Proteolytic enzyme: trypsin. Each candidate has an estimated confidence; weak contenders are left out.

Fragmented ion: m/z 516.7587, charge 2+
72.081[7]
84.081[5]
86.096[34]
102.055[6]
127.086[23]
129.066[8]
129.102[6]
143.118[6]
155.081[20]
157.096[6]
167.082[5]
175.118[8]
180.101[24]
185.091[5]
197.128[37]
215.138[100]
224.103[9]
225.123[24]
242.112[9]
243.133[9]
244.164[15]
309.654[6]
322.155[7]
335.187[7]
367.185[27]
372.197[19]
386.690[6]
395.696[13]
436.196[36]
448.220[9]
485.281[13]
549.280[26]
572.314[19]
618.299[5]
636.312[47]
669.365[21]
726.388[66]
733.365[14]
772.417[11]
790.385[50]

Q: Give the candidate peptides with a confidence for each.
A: EIGPSLNM(+15.99)R, probability 99%

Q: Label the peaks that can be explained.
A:
y1 175.118
y2 322.155
y3 436.196
y4 549.280
y5 636.312
y6 733.365
y6 2+ 367.185
y7 790.385
y7 2+ 395.696
b2 243.133
y3-CH4SO 372.197
y4-CH4SO 485.281
y5-CH4SO 572.314
y5-H2O 618.299
y5-H2O 2+ 309.654
y6-CH4SO 669.365
y6-CH4SO 2+ 335.187
y7-CH4SO 726.388
y7-H2O 2+ 386.690
b2-H2O 225.123
a1 102.055
a2 215.138
GP-CO internal 127.086
GP internal 155.081
PS-CO internal 157.096
PS-H2O internal 167.082
PS internal 185.091
GPS-H2O internal 224.103
GPS internal 242.112
immonium L/I 86.096

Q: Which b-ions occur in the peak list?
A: b2.

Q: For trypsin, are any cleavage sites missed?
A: Zero.

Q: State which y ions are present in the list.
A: y1, y2, y3, y4, y5, y6 and y7.

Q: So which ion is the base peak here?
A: It is a2 at m/z 215.138: the first 2 residues (EI), charge 1+, minus CO.